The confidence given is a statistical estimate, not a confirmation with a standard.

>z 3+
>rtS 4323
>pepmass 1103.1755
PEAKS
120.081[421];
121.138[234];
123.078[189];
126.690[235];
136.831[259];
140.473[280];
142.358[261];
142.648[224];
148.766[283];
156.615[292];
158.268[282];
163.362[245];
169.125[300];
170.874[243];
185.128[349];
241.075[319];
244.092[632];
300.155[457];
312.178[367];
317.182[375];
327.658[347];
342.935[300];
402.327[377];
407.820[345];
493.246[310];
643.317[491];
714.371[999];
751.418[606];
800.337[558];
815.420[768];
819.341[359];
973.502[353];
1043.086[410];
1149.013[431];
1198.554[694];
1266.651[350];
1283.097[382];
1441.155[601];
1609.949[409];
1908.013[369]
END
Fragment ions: 120.081 = Imm-F; 185.128 = b2; 244.092 = ADG internal; 300.155 = b3; 312.178 = y2; 714.371 = y6; 751.418 = y7-CH4SO; 800.337 = b8; 815.420 = y7; 1283.097 = y24++
Top hit: IADQGEEGIVEADSADGSFMDELLTLM[Oxidation]AAHR, 0.60
Neutral mass: 3306.505 Da

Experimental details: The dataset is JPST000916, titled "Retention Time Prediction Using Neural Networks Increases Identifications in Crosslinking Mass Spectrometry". This sample is of Escherichia coli origin. Conditions of this sample: material: Fanconi anaemia monoubiquitin ligase complex; extract: SCX fractionation; fraction: SCX 25 to 28. Proteolysis was carried out with trypsin. MS used: Q Exactive.